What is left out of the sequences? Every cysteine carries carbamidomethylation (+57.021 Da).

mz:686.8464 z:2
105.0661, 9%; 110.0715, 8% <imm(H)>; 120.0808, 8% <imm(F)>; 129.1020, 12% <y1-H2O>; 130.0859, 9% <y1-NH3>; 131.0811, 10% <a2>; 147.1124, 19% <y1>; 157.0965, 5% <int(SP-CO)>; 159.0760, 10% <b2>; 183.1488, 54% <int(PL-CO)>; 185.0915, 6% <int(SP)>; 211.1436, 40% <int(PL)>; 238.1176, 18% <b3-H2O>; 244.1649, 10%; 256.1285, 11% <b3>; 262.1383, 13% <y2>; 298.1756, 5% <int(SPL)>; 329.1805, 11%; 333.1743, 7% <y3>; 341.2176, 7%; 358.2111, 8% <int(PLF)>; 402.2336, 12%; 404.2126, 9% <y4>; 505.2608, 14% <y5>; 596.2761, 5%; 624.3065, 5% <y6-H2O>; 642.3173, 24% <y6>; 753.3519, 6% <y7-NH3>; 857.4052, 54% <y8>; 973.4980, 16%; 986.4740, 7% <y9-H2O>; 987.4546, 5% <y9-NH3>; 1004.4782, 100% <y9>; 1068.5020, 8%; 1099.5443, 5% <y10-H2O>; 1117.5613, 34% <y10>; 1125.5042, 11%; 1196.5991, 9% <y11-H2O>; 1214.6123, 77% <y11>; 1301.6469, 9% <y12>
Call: ASPLFSQHTAADK, probability 0.99
Molecular formula: C60H93N17O20
Theoretical neutral mass: 1371.6783 Da
Mass error: -0.0 ppm
Explained intensity: 87%
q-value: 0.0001
Observed mass: 1371.678 Da

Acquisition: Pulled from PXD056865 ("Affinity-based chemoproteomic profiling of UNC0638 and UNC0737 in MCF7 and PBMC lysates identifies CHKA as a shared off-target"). Sample from Homo sapiens. Affinity-based chemoproteomics was used to find protein targets of the G9a/GLP inhibitor UNC0638 and its inactive control UNC0737. A biotinylated UNC0638 analogue on streptavidin beads enriched binders from MCF7 or PBMC lysates pre-incubated with DMSO, UNC0638 or UNC0737 as competitors. The sample: strain: peripheral blood mononuclear cells; material: whole cell lysate; extract: affinity pull-down on immobilised UNC0965 (biotinylated UNC0638). Proteins were proteolysed with trypsin. Instrument of acquisition: Q Exactive. Fragment m/z values are singly charged equivalents where a charge could be assigned, and as recorded otherwise.